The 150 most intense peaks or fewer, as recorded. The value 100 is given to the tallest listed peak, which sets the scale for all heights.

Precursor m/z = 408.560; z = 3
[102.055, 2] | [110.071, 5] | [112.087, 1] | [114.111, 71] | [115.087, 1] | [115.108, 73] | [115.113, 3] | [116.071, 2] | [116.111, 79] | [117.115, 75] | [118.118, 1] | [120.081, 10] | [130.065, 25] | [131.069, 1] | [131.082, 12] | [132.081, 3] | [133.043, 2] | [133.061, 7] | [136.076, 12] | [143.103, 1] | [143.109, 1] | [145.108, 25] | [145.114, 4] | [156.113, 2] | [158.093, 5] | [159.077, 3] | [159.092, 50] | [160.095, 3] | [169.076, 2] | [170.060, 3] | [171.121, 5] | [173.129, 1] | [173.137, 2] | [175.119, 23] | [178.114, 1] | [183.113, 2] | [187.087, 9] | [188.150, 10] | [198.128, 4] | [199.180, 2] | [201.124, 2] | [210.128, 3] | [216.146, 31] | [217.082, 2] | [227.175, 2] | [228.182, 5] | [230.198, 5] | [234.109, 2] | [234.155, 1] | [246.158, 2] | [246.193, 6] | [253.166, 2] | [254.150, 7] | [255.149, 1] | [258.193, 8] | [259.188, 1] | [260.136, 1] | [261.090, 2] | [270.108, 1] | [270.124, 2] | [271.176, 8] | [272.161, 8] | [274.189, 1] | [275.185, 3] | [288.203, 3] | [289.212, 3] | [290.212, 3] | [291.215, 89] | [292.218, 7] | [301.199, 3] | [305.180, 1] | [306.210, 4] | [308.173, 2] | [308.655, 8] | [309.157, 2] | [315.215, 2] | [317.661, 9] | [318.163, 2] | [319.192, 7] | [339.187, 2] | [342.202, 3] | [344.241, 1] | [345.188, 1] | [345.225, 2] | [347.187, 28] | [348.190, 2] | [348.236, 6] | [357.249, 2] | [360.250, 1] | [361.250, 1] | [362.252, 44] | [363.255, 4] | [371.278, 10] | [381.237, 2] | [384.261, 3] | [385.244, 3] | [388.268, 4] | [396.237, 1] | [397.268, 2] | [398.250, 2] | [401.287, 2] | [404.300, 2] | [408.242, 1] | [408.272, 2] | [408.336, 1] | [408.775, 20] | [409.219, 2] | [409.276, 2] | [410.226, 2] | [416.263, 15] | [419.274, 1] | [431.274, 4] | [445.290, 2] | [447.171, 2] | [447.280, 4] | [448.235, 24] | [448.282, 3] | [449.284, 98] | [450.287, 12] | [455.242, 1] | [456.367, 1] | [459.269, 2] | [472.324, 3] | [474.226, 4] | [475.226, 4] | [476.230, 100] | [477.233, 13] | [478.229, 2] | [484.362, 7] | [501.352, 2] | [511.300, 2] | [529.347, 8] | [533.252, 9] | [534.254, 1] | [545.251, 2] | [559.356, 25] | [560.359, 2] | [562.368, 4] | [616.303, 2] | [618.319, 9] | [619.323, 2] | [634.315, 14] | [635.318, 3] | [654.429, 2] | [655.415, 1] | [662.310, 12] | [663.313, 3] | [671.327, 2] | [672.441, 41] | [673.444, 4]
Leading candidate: [iTRAQ4plex]-AMEWISAK[iTRAQ4plex]
Probability correct: 0.99
Modifications: an iTRAQ 4-plex tag on the N-terminus and an iTRAQ 4-plex tag on K8
Chemical formula: C50[13C]6H90N12[15N]2O14S
Theoretical neutral mass: 1222.6624 Da
Share of listed intensity explained: 66%
Cleavages seen: 7 of 7
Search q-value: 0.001
Source protein: ATP-dependent 6-phosphofructokinase, platelet type (Pfkp, Q9WUA3)
Species: Mus musculus
Measured neutral mass: 1222.658 Da
Peaks accounted for: {"102.055": "E immonium", "114.111": "reporter ion", "115.108": "reporter ion", "115.113": "reporter ion", "116.111": "reporter ion", "117.115": "reporter ion", "118.118": "reporter ion iso1", "131.082": "internal SA-CO", "145.108": "tag ion", "159.077": "internal SA", "159.092": "W immonium", "160.095": "W immonium iso1", "173.129": "internal IS-CO", "183.113": "internal IS-H2O", "188.150": "a1", "201.124": "internal IS", "216.146": "b1", "254.150": "internal ISA-H2O", "261.090": "internal ME", "272.161": "internal ISA", "274.189": "y1-NH3", "291.215": "y1", "292.218": "y1 iso1", "319.192": "a2", "344.241": "y2-H2O", "345.225": "y2-NH3", "347.187": "b2", "348.190": "b2 iso1", "362.252": "y2", "363.255": "y2 iso1", "431.274": "y3-H2O", "447.171": "internal MEW", "448.235": "a3", "449.284": "y3", "450.287": "y3 iso1", "476.230": "b3", "477.233": "b3 iso1", "562.368": "y4", "634.315": "a4", "635.318": "a4 iso1", "662.310": "b4", "663.313": "b4 iso1"}

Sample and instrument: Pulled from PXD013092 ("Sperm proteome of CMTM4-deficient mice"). The biological material was derived from Mus musculus. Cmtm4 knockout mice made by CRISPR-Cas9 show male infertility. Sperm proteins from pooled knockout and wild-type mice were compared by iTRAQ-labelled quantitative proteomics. Conditions of this sample: material: sperm; itraq mix: Cmtm4 knockout and wild type. Proteins were digested with trypsin. Recorded on Q Exactive.